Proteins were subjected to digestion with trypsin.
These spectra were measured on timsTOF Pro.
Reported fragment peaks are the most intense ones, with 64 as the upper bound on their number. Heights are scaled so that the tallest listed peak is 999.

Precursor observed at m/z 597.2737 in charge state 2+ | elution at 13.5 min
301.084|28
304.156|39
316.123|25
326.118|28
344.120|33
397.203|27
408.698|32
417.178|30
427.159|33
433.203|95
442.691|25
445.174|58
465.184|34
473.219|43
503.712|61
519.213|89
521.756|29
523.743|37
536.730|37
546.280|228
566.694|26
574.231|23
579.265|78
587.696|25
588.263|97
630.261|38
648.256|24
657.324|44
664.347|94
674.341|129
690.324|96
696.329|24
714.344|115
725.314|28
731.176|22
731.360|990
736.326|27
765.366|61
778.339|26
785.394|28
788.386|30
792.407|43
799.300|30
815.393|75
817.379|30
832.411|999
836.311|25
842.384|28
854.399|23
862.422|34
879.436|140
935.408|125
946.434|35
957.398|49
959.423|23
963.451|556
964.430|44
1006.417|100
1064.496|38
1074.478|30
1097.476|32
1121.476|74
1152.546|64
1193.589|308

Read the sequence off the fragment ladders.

In neutral form, the 2+ precursor at m/z 597.2737 has a mass of 1192.533 Da.

y ladder, starting at 19.018 for water plus a proton, read from the C-terminus:
y2 304.156: +285.138 = a gap (could be E + R, or V + W, in either order)
y3 433.203: +129.047 = E
y4 546.280: +113.077 = L/I
y5 674.341: +128.061 = Q
y6 731.360: +57.019 = G
y7 832.411: +101.051 = T
y8 963.451: +131.040 = M
y9 1064.496: +101.045 = T
Intact peptide (MH+) less the final y ion: 129.04 = E

That gives ETMTGQLE[gap 285.138]; these steps do not settle the rest. Each L may be isoleucine.

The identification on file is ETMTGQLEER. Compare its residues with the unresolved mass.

ER accounts for the 285.138 gap (calc. 285.144).
Calculated mass 1192.539 Da; observed 1192.533 Da.

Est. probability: 99%
Peaks accounted for: y2 at 304.16, y3 at 433.20, y4 at 546.28, y5 at 674.34, y6 at 731.36, y7 at 832.41, y8 at 963.45, y9 at 1064.50, b6 at 648.26, y5-NH3 at 657.32, y6-NH3 at 714.34, y7-NH3 at 815.39, y8-NH3 at 946.43, y8-H2O²⁺ at 473.22, y9-H2O²⁺ at 523.74, b3-H2O at 344.12, b4-H2O at 445.17, b6-H2O at 630.26, prec-H2O²⁺ at 588.26